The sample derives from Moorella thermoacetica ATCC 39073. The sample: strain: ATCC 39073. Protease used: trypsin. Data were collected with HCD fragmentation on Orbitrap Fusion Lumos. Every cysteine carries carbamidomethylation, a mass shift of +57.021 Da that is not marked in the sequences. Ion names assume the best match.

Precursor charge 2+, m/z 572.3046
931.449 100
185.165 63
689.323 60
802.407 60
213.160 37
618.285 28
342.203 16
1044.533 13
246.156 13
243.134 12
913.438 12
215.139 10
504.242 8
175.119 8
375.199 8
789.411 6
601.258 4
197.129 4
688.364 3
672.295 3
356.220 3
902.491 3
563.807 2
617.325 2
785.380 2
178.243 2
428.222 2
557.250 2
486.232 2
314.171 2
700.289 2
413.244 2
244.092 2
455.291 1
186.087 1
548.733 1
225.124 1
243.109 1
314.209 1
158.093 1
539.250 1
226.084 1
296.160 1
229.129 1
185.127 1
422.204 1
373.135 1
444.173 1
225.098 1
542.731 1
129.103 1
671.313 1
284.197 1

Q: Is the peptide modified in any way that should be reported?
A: No, none.

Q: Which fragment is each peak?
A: {"158.093": "y1-NH3", "175.119": "y1", "185.127": "internal LA", "185.165": "a2", "186.087": "internal AN", "213.160": "b2", "215.139": "internal LE-CO", "225.124": "internal LE-H2O", "226.084": "internal NE-H2O", "229.129": "y2-NH3", "243.134": "internal LE", "244.092": "internal NE", "246.156": "y2", "296.160": "internal ELA-H2O", "314.171": "internal ELA", "314.209": "a3", "342.203": "b3", "356.220": "internal LEL", "373.135": "internal NEE", "375.199": "y3", "444.173": "internal ANEE", "455.291": "b4", "486.232": "y4-H2O", "504.242": "y4", "601.258": "y5-NH3", "618.285": "y5", "671.313": "y6-H2O", "672.295": "y6-NH3", "689.323": "y6", "785.380": "y7-NH3", "802.407": "y7", "913.438": "y8-H2O", "931.449": "y8", "1044.533": "y9"}

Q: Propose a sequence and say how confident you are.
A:
1. VLELANEEAR: 0.99